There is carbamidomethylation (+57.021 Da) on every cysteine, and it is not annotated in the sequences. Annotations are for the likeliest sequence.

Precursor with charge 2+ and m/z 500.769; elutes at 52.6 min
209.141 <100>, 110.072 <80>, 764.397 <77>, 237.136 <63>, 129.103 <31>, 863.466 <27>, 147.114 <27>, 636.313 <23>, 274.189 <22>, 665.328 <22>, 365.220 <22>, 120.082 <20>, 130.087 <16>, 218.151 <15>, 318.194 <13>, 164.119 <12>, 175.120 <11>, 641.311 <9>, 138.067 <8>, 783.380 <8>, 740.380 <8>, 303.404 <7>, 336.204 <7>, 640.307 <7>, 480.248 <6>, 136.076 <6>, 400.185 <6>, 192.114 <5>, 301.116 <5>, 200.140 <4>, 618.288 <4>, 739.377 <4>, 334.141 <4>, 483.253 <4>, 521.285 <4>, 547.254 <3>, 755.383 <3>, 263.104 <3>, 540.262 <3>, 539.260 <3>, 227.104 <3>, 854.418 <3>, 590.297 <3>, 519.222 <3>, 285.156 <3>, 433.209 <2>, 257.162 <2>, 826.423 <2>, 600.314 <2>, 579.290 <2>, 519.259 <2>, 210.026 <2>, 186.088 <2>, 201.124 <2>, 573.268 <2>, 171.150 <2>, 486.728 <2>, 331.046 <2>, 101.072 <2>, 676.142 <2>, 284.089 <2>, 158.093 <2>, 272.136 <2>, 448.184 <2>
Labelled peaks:
ion	m/z
y1	147.114
y2	218.151
y3	365.220
y4	480.248
y6	665.328
y7	764.397
y8	863.466
b2	237.136
b3	336.204
b5	521.285
b6	636.313
b7	783.380
b8	854.418
y1-H2O	129.103
y1-NH3	130.087
y2-H2O	200.140
y2-NH3	201.124
y5-H2O	590.297
b3-H2O	318.194
a2	209.141
a7	755.383
a8	826.423
GQ-CO internal	158.093
GQ internal	186.088
DF internal	263.104
VGQ internal	285.156
GQD internal	301.116
DFA internal	334.141
VGQD internal	400.185
GQDF internal	448.184
imm(Q)	101.072
imm(H)	110.072
imm(F)	120.082
Best hit: HVVGQDFAK (0.99)
Formula: C45H69N13O13
Calculated monoisotopic mass: 999.5138 Da
Share of listed intensity explained: 80%
Cleavages seen: 7 of 8
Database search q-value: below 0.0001
Protein match: Caseinolytic protease chaperone subunit, isoform C (ClpX, A0A0B4LID7)
Stretches of unproven order: G4-Q5

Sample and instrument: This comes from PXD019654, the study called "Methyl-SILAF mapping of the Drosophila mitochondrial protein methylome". Sample origin: Drosophila melanogaster. Enzyme: trypsin. Fragmented by HCD.